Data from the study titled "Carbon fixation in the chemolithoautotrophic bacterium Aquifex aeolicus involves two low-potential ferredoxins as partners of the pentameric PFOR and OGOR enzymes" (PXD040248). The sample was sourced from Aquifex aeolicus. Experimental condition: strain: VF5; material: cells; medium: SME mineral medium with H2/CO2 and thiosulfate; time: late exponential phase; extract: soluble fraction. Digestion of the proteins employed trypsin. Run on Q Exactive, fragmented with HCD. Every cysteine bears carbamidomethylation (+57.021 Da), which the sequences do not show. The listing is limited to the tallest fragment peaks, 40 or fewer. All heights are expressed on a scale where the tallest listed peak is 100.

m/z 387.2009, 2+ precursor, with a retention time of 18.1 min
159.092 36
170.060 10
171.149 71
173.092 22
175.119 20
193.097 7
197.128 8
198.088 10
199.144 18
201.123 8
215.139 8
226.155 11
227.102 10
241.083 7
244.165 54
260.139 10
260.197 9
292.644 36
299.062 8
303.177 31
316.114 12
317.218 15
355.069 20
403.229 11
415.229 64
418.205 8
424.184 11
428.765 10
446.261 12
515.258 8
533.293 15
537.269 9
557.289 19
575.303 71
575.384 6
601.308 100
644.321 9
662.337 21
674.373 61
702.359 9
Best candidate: ATWGNPK
Estimated probability: 0.98
Competing matches: none close
PTMs: none
Molecular formula: C35H52N10O10
Monoisotopic mass: 772.3868 Da
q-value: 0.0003
Protein: Ferredoxin oxidoreductase (ENJ61_06585, A0A7C5Q8W5)
Location: 27-33
Organism: Aquifex aeolicus
Neutral mass: 772.387 Da
Peak identities: 159.092 [Imm-W], 173.092 [b2], 226.155 [y2-18], 244.165 [y2], 292.644 [y5-17^2+], 415.229 [y4], 601.308 [y5], 702.359 [y6]